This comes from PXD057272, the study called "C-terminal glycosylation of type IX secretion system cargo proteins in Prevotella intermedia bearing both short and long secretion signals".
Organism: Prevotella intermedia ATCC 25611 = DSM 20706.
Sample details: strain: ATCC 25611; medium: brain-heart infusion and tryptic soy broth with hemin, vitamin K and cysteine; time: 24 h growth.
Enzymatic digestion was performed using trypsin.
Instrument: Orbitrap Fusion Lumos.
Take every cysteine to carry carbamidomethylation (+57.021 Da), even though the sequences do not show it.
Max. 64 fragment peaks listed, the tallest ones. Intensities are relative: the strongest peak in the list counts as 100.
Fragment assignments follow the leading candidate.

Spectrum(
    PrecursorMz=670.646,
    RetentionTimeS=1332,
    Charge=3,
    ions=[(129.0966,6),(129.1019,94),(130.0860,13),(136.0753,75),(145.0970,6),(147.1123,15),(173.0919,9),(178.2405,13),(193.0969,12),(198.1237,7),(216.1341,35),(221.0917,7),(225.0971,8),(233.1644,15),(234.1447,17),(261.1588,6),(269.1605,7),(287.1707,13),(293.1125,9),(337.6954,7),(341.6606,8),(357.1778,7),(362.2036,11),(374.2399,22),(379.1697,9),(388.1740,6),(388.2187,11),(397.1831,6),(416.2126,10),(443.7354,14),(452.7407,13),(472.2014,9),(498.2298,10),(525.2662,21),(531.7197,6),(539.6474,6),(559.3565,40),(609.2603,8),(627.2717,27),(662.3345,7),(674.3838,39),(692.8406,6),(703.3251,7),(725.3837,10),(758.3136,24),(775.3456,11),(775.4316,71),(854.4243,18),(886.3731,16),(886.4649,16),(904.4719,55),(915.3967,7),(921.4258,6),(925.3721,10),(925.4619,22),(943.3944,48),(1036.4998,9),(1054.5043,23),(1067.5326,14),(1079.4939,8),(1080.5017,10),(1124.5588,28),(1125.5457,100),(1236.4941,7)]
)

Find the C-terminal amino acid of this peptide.
Lysine, K.

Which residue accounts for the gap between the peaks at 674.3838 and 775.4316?
That is a gap of 101.0478, so it matches threonine (T) (residue mass 101.0477).

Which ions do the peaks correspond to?
  147.1123 y1
  374.2399 y4
  559.3565 y6
  674.3838 y7
  337.6954 y7(2+)
  775.4316 y8
  388.2187 y8(2+)
  904.4719 y9
  452.7407 y9(2+)
  1067.5326 y10
  1124.5588 y11
  173.0919 b2
  397.1831 b4
  498.2298 b5
  627.2717 b6
  758.3136 b7
  886.3731 b8
  943.3944 b9
  472.2014 b9(2+)
  129.1019 y1-H2O
  130.0860 y1-NH3
  886.4649 y9-H2O
  443.7354 y9-H2O(2+)
  525.2662 y10-H2O(2+)
  379.1697 b4-H2O
  609.2603 b6-H2O
  145.0970 a2
  915.3967 a9
  193.0969 internal-GY-CO
  221.0917 internal-GY
  225.0971 internal-SH
  293.1125 internal-YE
  136.0753 imm Y

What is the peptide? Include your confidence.
ATSHTEMQGYETDGKGGIK
Confidence: high
Alternatives: -
Likely co-fragmented peptide: SKAEAESLYQSK, 2+, precursor 670.84. Ions: b2 216.1341, y2 234.1447, b3 287.1707, y3 362.2036, b4 416.2126, b7 703.3251, y6 725.3837, y7 854.4243, y8 925.4619, y9 1054.5043, y10 1125.5457